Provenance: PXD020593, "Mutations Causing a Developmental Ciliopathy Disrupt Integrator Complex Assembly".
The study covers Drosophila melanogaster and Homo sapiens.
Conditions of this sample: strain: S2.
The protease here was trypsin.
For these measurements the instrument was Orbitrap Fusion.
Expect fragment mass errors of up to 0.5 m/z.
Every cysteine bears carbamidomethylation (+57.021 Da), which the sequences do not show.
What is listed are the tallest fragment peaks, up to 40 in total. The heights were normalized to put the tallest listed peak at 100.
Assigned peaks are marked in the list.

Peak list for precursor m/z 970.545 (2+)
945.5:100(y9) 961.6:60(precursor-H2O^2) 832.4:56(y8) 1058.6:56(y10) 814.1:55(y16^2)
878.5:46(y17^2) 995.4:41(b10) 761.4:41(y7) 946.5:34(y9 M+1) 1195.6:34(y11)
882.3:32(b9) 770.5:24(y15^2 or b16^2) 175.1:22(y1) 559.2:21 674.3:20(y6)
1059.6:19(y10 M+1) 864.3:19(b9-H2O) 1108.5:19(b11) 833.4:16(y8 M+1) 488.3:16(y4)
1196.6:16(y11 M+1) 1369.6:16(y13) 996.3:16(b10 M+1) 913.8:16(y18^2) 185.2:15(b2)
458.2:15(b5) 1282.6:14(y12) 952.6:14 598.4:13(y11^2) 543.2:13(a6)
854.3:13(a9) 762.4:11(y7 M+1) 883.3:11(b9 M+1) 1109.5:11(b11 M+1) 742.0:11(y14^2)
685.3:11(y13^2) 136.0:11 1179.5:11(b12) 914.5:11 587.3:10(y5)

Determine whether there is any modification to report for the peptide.
No modifications to list.

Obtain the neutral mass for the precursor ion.
Neutral mass = 2 × (m/z − 1.00728) = 1939.075 Da.

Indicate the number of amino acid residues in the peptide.
Length: 19 residues.

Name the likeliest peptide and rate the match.
LAESGLSSHILASSVSLLR
Chance of being right: 99%
Not ruled out: none close

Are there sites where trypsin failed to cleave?
No missed sites.

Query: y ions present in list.
y1, y4, y5, y6, y7, y8, y9, y10, y11, y12, y13, y14, y16, y17 and y18.